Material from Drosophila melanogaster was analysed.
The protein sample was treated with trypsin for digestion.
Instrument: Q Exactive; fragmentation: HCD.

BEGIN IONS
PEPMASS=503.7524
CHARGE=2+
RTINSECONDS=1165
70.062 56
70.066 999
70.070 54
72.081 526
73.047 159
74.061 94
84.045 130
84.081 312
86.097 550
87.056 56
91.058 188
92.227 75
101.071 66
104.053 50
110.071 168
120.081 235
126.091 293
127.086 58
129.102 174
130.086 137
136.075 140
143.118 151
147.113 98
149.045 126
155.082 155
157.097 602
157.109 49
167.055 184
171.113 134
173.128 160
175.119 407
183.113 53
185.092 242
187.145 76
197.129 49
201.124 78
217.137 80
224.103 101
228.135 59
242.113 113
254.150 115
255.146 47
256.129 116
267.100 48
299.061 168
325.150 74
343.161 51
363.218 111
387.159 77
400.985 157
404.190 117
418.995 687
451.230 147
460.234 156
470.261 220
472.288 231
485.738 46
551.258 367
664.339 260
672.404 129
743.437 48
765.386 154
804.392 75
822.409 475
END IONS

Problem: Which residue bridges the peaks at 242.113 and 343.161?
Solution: The distance between the peaks is 101.048, which fits the residue mass of threonine (T), 101.048.

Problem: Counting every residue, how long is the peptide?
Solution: The peptide is 9 residues long.

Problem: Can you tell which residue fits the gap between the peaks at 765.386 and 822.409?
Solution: Taking the difference yields 57.023, in agreement with glycine (G), residue mass 57.021.

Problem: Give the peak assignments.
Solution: [(175.119, "y1 +R"), (404.190, "y3 +ND"), (551.258, "y4 +F"), (664.339, "y5 +L"), (765.386, "y6 +T"), (822.409, "y7 +G"), (460.234, "y8++ +P"), (185.092, "b2 +SP"), (242.113, "b3 +G"), (343.161, "b4 +T"), (157.109, "y1-H2O"), (387.159, "y3-NH3"), (804.392, "y7-H2O"), (451.230, "y8-H2O++"), (224.103, "b3-H2O"), (325.150, "b4-H2O"), (157.097, "a2"), (127.086, "int. PG-CO"), (155.082, "int. PG"), (256.129, "int. PGT"), (70.066, "immonium P"), (74.061, "immonium T"), (86.097, "immonium L/I"), (87.056, "immonium N"), (120.081, "immonium F")]

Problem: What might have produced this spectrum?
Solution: SPGTLFNDR
ID confidence: 99%
Could also be: none

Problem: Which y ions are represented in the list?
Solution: y1, y3, y4, y5, y6, y7 and y8.

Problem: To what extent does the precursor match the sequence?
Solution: Compared with the calculated m/z (503.7513), the error amounts to +2.3 ppm.

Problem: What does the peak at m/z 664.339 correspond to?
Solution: The annotation at m/z 664.339 is y5, which stands for the last 5 residues (LFNDR), charge 1+.